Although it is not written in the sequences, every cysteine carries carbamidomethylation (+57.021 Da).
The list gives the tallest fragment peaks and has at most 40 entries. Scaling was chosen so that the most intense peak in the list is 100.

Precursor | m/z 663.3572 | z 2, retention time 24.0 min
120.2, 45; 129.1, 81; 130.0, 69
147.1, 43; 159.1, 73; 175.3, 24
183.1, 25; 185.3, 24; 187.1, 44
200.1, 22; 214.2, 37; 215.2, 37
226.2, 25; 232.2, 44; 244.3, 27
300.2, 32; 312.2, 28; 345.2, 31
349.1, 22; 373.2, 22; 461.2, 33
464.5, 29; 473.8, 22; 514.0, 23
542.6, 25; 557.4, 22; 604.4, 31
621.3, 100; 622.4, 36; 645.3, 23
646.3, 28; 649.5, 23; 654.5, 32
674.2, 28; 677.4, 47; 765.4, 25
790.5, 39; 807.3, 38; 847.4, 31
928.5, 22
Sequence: EGLVHISQISDK (almost certain, 99%)
Precursor error: +0.9 ppm | Intensity explained: 35% | Bonds covered: 7 of 11 | Residues whose order the peaks leave open: E1-G2, S7-I9, S10-D11
Identified fragments: 147.1 -> y1, 349.1 -> y3, 677.4 -> y6, 790.5 -> y7, 464.5 -> y8(2+), 514.0 -> y9(2+), 187.1 -> b2, 300.2 -> b3, 649.5 -> b6, 129.1 -> y1-H2O, 159.1 -> a2, 654.5 -> precursor-H2O(2+)

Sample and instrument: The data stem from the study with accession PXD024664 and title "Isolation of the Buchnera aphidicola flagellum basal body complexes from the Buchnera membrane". Species sampled: Buchnera aphidicola str. APS (Acyrthosiphon pisum). Recorded for this sample: strain: APS (symbiont of Acyrthosiphon pisum); material: Buchnera cells isolated from pea aphids; host: Acyrthosiphon pisum line LSR1, 4th instar. Proteins were proteolysed with trypsin. Instrument of acquisition: Orbitrap Fusion. Expect fragment mass errors of up to 0.5 m/z.